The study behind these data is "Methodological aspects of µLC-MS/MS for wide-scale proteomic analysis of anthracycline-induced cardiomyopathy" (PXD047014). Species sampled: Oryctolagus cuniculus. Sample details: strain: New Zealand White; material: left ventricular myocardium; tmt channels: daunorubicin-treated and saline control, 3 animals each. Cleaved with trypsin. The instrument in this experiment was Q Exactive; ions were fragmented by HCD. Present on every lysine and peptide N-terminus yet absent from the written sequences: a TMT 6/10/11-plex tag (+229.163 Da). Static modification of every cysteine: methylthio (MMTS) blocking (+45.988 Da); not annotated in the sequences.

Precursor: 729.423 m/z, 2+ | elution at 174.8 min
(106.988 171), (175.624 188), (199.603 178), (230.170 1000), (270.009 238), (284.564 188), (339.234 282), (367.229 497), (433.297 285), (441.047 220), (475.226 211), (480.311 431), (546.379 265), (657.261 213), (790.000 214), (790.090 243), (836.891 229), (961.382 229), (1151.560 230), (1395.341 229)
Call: HLMWDLGK, 0.95
PTMs: only the fixed ones; Chemical formula: C62[13C]8H110N14[15N]2O15S; Calculated monoisotopic mass: 1456.8266 Da; Explained intensity: 48%; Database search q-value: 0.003; Taxon: Oryctolagus cuniculus; Order taken from the database: M3-D5, G7-K8
Marked peaks:
230.170	whole tag
367.229	b1
480.311	b2
433.297	y2
339.234	a1
546.379	y3